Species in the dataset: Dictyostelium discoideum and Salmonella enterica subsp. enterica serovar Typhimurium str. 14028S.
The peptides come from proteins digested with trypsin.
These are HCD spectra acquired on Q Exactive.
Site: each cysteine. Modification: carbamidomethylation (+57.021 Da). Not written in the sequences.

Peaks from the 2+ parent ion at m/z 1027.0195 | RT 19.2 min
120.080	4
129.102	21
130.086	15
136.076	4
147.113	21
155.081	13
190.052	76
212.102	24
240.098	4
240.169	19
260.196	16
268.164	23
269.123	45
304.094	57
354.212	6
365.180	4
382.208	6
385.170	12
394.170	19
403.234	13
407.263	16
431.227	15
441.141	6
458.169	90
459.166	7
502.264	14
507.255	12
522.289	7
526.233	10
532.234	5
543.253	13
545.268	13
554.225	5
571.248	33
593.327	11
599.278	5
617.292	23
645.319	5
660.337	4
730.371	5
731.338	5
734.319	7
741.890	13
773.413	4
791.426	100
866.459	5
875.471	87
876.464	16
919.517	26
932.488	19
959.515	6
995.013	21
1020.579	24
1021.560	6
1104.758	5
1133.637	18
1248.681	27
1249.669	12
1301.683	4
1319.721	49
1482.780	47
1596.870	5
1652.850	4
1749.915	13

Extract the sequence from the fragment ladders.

For precursor m/z 1027.0195 and charge 2+: neutral mass 2052.024 Da.

y series, reading in from the C-terminus, initial value water plus a proton (19.018):
y1 147.113: +128.095 = K
y2 260.196: +113.083 = L/I
y3 407.263: +147.067 = F
y4 522.289: +115.026 = D
y5 593.327: +71.038 = A
y7 791.426: +198.099 = a gap that could be P + T
y8 919.517: +128.091 = K
y9 1020.579: +101.062 = T
y11 1248.681: +228.102 = a gap that could be D + L/I, or E + V, or M + P, or N + N
y12 1319.721: +71.040 = A
y13 1482.780: +163.059 = Y
From the final y ion to the whole peptide (MH+): 570.25 = a gap, not read here

From the N-terminus, the b series, with one proton (1.007) as its origin:
b1 190.052: +189.045 = M(+15.99) with the terminal +42.01
b2 304.094: +114.042 = N
b4 458.169: +154.075 = a gap that could be G + P
b5 571.248: +113.079 = L/I
b6 734.319: +163.071 = Y

From these steps alone: (ac)-M(ox)N{154.075}LYA{228.102}TK{198.099}ADFLK. Each L may be isoleucine.

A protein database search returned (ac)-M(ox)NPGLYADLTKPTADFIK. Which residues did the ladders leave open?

PG accounts for the 154.075 gap (calc. 154.074).
DL accounts for the 228.102 gap (calc. 228.111).
PT accounts for the 198.099 gap (calc. 198.100).
Peptide mass: 2052.024 Da (calculated).

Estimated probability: 99%
Peak identities:
| m/z | ion |
|---|---|
| 147.113 | y1 |
| 260.196 | y2 |
| 407.263 | y3 |
| 522.289 | y4 |
| 593.327 | y5 |
| 791.426 | y7 |
| 919.517 | y8 |
| 1020.579 | y9 |
| 1133.637 | y10 |
| 1248.681 | y11 |
| 1319.721 | y12 |
| 1482.780 | y13 |
| 741.890 | y13++ |
| 1749.915 | y16 |
| 875.471 | y16++ |
| 932.488 | y17++ |
| 190.052 | b1 |
| 304.094 | b2 |
| 458.169 | b4 |
| 571.248 | b5 |
| 734.319 | b6 |
| 129.102 | y1-H2O |
| 130.086 | y1-NH3 |
| 773.413 | y7-H2O |
| 866.459 | y16-H2O++ |
| 240.098 | b2-CH4SO |
| 394.170 | b4-CH4SO |
| 441.141 | b4-NH3 |
| 507.255 | b5-CH4SO |
| 554.225 | b5-NH3 |
| 543.253 | a5 |
| 995.013 | precursor-CH4SO++ |
| 155.081 | int(PG) |
| 212.102 | int(NP) |
| 268.164 | int(PGL) |
| 269.123 | int(NPG) |
| 382.208 | int(NPGL) |
| 385.170 | int(PTAD) |
| 431.227 | int(PGLY) |
| 502.264 | int(PGLYA) |
| 532.234 | int(PTADF) |
| 617.292 | int(PGLYAD) |
| 645.319 | int(PTADFI) |
| 120.080 | immonium F |
| 136.076 | immonium Y |